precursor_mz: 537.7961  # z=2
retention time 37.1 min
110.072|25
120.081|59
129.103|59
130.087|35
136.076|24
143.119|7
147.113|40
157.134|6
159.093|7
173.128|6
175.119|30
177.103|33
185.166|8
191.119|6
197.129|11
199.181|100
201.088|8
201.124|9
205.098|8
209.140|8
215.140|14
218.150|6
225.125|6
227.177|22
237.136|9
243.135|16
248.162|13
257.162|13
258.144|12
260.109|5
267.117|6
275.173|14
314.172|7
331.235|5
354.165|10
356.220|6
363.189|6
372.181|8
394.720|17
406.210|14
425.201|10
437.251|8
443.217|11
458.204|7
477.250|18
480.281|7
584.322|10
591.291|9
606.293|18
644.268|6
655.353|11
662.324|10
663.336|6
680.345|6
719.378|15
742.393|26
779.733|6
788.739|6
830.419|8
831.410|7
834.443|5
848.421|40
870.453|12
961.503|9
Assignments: 129.103 = y1-H2O; 130.087 = y1-NH3; 147.113 = y1; 199.181 = a2; 227.177 = b2; 257.162 = y2-H2O; 258.144 = y2-NH3; 275.173 = y2; 314.172 = int LEA; 354.165 = int ELE-H2O; 356.220 = b3; 372.181 = int ELE; 406.210 = y3; 443.217 = int ELEA; 477.250 = y4; 606.293 = y5; 719.378 = y6; 848.421 = y7; 961.503 = y8
Best candidate: LIELEAMQK
Estimated confidence: 99%
Mods: none
Molecular formula: C47H83N11O15S
Matched intensity: 46%
Order not shown by the fragments: none

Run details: The analysed material came from Triticum aestivum. Sample conditions: material: protoplasts; genotype: transient expression of TaSGT1-GFP; treatment: bait TaSGT1-GFP; time: 16 h after transfection; extract: immunoprecipitation eluate. Peptides were produced with trypsin as the protease. Dissociation method: HCD.